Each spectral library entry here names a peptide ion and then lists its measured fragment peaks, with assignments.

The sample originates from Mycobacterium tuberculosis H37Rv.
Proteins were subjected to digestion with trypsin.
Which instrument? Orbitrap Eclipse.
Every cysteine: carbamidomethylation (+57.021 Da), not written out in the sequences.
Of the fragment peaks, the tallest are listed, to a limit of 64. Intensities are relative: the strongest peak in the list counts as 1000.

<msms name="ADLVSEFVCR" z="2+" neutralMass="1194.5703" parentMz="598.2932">
<mass_to_charge>1009.515 995.624 898.577 896.431 896.229 878.424 797.364 785.487 781.342 779.353 768.475 735.380 710.332 657.431 622.290 581.289 498.317 463.222 434.220 399.224 371.231 364.150 353.220 339.205 335.151 328.189 318.125 310.182 300.156 282.147 274.103 272.161 266.995 265.989 254.150 245.076 229.119 220.954 213.160 211.144 204.134 201.124 199.181 187.108 187.072 185.165 185.128 183.150 181.669 181.651 175.119 173.129 171.113 169.134 159.091 159.076 141.066 136.076 133.065 130.065 129.102 121.028 120.081 110.072</mass_to_charge>
<ab>61 19 12 330 16 17 1000 18 11 27 12 17 144 15 14 163 31 15 63 23 48 23 52 11 57 13 32 11 249 12 12 27 62 11 31 10 16 30 21 13 11 21 14 19 55 79 12 25 16 14 47 23 14 10 16 22 26 11 66 27 23 37 29 18</ab>
<ann>"y8" "" "" "y7" "" "y7-H2O" "y6" "" "" "y6-H2O" "" "" "y5" "" "" "y4" "" "int. VSEF" "y3" "b4" "a4" "int. SEF" "" "" "y2" "int. DLV" "y2-NH3" "" "b3" "b3-H2O" "" "a3" "" "" "" "" "int. DL" "" "int. LV" "" "" "" "" "int. VS" "b2" "int. LV-CO" "" "" "" "" "y1" "" "" "" "" "a2" "" "" "" "" "" "" "F immonium" ""</ann>
</msms>
Confidence: confident, 99%

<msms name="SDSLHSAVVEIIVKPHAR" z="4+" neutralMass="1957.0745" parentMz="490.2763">
<mass_to_charge>1062.648 1025.491 938.459 933.599 896.445 823.432 820.515 809.414 797.379 779.367 769.397 709.928 707.431 698.310 680.301 662.332 627.274 626.819 624.349 608.363 595.321 587.388 586.013 581.360 540.243 531.826 522.821 519.307 513.641 512.245 496.253 480.268 472.251 467.304 463.243 410.762 385.195 356.219 354.220 348.884 342.202 338.182 304.685 246.156 243.134 240.638 235.119 229.118 228.171 227.175 215.139 203.066 201.123 199.180 185.165 181.663 175.119 175.071 173.128 157.060 129.102 120.081 115.050 110.071</mass_to_charge>
<ab>41 68 59 77 70 71 265 39 306 73 37 65 481 217 165 56 43 98 37 392 50 36 57 70 66 138 73 70 55 39 36 1000 52 210 48 217 57 59 104 37 42 60 130 42 68 51 36 107 81 50 120 110 82 83 65 38 116 79 43 174 321 140 48 120</ab>
<ann>"y9" "b10" "" "y8" "b9" "" "y7" "" "b8" "b8-H2O" "" "y13++" "y6" "b7" "b7-H2O" "" "b6" "" "y17+++" "y5" "" "" "y16+++" "y10++" "b5" "y9++" "y9-H2O++" "y14+++" "" "a5" "" "y4" "" "y8++" "y4-NH3" "y7++" "" "int. EII" "y6++" "" "int. VEI" "int. SLH" "y5++" "y2" "int. EI" "y4++" "int. PH" "int. VE" "int. VK" "int. II" "int. EI-CO" "b2" "int. SL" "int. II-CO" "" "" "y1" "a2" "int. SL-CO" "" "" "" "" "H immonium"</ann>
</msms>
Confidence: confident, 99%